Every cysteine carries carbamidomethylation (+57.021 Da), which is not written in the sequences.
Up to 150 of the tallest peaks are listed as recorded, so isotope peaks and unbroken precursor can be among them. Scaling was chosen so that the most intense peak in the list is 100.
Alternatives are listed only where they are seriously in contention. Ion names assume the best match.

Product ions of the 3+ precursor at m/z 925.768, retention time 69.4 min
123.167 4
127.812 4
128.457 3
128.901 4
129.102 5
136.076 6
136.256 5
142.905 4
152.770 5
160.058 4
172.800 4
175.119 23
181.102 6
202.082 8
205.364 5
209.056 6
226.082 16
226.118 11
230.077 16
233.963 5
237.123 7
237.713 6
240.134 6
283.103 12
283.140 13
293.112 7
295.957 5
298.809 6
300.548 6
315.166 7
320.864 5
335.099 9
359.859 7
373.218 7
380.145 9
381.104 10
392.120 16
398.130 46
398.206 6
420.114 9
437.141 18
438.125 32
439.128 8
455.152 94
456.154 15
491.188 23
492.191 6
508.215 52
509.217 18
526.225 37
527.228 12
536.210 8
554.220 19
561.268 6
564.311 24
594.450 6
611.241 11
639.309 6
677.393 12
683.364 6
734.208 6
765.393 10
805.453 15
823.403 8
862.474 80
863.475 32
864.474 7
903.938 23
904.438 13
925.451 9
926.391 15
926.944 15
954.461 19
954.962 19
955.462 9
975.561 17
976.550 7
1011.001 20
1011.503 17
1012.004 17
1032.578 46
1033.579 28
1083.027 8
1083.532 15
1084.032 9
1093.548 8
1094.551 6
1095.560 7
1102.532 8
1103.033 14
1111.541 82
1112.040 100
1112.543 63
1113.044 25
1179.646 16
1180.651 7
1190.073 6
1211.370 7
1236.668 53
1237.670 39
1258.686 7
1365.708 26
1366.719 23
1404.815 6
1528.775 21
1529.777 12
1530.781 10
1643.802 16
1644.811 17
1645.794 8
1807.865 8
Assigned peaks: 175.119 = y1, 564.311 = y5, 677.393 = y6, 805.453 = y8, 862.474 = y9, 975.561 = y10, 1032.578 = y11, 1179.646 = y12, 1236.668 = y13, 1365.708 = y14, 683.364 = y14(2+), 1528.775 = y15, 1643.802 = y16, 903.938 = y17(2+), 954.461 = y18(2+), 1011.001 = y19(2+), 1083.027 = y21(2+), 1111.541 = y22(2+), 226.082 = b2, 283.103 = b3, 398.130 = b4, 455.152 = b5, 554.220 = b6, 611.241 = b7, 373.218 = y3-17, 1102.532 = y22-18(2+), 1103.033 = y22-17(2+), 209.056 = b2-17, 381.104 = b4-17, 437.141 = b5-18, 438.125 = b5-17, 536.210 = b6-18, 526.225 = a6, 202.082 = internal-GGS, 230.077 = internal-GDG, 293.112 = internal-YE, 315.166 = internal-GGSI, 380.145 = internal-TYD, 136.076 = immonium Y, 439.128 = b5-17 iso1, 456.154 = b5 iso1, 527.228 = a6 iso1, 863.475 = y9 iso1, 864.474 = y9 iso2, 904.438 = y17(2+) iso1, 954.962 = y18(2+) iso1, 955.462 = y18(2+) iso2, 1011.503 = y19(2+) iso1, 1012.004 = y19(2+) iso2, 1033.579 = y11 iso1, 1083.532 = y21(2+) iso1, 1084.032 = y21(2+) iso2, 1112.040 = y22(2+) iso1, 1112.543 = y22(2+) iso2, 1113.044 = y22(2+) iso3, 1180.651 = y12 iso1, 1237.670 = y13 iso1, 1366.719 = y14 iso1, 1529.777 = y15 iso1, 1530.781 = y15 iso2, 1644.811 = y16 iso1
ID: (-17.03)-QNGDGVGGSITYDYEGFGIGGAISSSKR (prob. 99%)
Calculated monoisotopic mass: 2774.2784 Da; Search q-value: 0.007; Source protein: Outer membrane porin C (ompC, P06996); Protein's organism: Escherichia coli; Observed mass: 2774.282 Da

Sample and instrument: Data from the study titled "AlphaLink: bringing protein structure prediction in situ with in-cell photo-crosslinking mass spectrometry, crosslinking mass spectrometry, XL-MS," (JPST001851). Sample species: Escherichia coli. Photo-leucine labelled E. coli UV-crosslinked in cells; membrane enrichment, SDS-PAGE in-gel trypsin digestion, SCX then SEC fractionation; C18 nanoLC on Orbitrap Fusion Lumos, DDA, decision-tree HCD, Orbitrap MS2. Experimental condition: run type: fraction series; strain: K12; material: cells; treatment: photo-leucine labelling and in-cell UV crosslinking; dose: 0.75 mM photo-leucine; time: 22 h growth; medium: M9 minimal medium with 0.2% glucose; extract: membrane fraction, crosslinked peptides enriched by SCX and SEC; fraction: SCX20_SEC10. Enzymatic digestion was performed using trypsin. These spectra were measured on Orbitrap Fusion Lumos.